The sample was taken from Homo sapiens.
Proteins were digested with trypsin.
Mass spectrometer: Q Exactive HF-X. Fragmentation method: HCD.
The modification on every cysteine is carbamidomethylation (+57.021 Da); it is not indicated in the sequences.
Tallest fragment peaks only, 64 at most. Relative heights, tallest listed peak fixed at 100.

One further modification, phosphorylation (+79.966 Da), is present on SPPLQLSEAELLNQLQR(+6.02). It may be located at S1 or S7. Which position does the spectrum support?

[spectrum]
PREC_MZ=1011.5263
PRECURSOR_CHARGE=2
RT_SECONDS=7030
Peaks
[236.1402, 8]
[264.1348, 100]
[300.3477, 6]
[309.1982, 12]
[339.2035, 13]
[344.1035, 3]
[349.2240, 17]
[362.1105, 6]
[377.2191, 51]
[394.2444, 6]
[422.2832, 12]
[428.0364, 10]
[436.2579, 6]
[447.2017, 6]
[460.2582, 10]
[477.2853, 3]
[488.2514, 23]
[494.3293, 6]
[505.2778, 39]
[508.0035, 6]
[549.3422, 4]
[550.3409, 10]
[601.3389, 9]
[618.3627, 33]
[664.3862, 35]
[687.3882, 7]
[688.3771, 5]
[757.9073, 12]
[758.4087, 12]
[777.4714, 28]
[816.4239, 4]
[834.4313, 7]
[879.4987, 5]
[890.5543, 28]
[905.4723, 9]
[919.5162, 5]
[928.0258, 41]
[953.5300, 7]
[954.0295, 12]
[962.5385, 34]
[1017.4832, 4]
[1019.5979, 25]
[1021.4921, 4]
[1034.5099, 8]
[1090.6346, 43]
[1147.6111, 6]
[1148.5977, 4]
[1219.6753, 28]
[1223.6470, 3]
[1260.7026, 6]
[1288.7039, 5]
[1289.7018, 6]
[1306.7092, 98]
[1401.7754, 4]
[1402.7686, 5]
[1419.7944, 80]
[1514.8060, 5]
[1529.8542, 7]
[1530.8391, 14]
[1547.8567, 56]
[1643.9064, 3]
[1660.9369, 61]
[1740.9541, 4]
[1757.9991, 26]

A fit to y11 at 1306.7092, y12 at 1419.7944 and y14 at 1660.9369 is obtained with S1 and not with S7. site: S1 | peptide: S(+79.97)PPLQLSEAELLNQLQR(+6.02).

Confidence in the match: very strong
Annotation:
y2	309.20
y3	422.28
y4	550.34
y5	664.39
y6	777.47
y7	890.55
y8	1019.60
y9	1090.63
y10	1219.68
y11	1306.71
y12	1419.79
y13	1547.86
y14	1660.94
y15	1758.00
y15(2+)	879.50
y16(2+)	928.03
b3	362.11
y10-H2O(2+)	601.34
y11-H2O	1288.70
y12-H2O	1401.78
y12-NH3	1402.77
y13-H2O	1529.85
y13-NH3	1530.84
y14-NH3	1643.91
y15-NH3	1740.95
y16-NH3(2+)	919.52
b3-H3PO4	264.13
b3-H2O	344.10
b4-H3PO4	377.22
b5-H3PO4	505.28
b6-H3PO4	618.36
b8-H3PO4	834.43
b9-H3PO4	905.47
b10-H3PO4	1034.51
b11-H3PO4	1147.61
precursor-H3PO4(2+)	962.54
int. PLQ	339.20
int. PPLQ	436.26
int. PPLQL	549.34
y11-H2O isotope	1289.70